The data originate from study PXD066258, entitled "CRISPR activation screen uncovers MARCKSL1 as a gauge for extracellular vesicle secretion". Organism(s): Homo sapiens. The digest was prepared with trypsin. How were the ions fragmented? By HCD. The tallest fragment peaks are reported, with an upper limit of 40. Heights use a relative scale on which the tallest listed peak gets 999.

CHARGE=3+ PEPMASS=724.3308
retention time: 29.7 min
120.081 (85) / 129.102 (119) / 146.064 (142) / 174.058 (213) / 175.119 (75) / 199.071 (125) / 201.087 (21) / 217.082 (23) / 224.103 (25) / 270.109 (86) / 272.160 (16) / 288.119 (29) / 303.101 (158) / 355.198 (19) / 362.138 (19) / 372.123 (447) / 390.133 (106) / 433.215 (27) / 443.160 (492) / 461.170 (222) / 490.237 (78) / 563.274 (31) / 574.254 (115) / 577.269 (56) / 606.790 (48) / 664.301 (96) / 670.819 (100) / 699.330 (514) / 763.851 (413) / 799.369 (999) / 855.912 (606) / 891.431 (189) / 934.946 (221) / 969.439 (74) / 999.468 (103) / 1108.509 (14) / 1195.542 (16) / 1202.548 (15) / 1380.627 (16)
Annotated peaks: 799.37 (y_18^2), 855.91 (y_19^2), 699.33 (y_16^2), 443.16 (b_4-18), 372.12 (b_3-18), 763.85 (y_17^2), 461.17 (b_4), 934.95 (y_21^2), 174.06 (b_1), 891.43 (y_20^2), 303.10 (b_2), 146.06 (a_1), 199.07 (internal-ES-18), 574.25 (b_5), 390.13 (b_3), 999.47 (y_22^2), 670.82 (y_15^2), 664.30 (y_8), 270.11 (internal-ESA-18), 120.08 (imm. F), 490.24 (y_6), 175.12 (y_1), 969.44 (y_11), 577.27 (y_7), 606.79 (y_13^2), 563.27 (y_12^2), 288.12 (internal-ESA), 433.22 (y_5), 217.08 (internal-ES), 201.09 (internal-AE), 362.14 (a_3), 1380.63 (y_16-17), 1195.54 (y_13-17), 272.16 (internal-SAI), 1202.55 (b_12), 1108.51 (y_12-17)
ID: (ac)-MESAIAEGGASRFSASSGGGGSR, 0.99
Mods: acetylation on the N-terminus; Elemental formula: C86H139N29O35S; Monoisotopic mass: 2169.9709 Da; Intensity explained: 97%; Cleavages seen: 16 of 22; Protein: Eukaryotic translation initiation factor 4 gamma 2 (EIF4G2, P78344); Location: 1-23; Organism: Homo sapiens; Observed mass: 2169.971 Da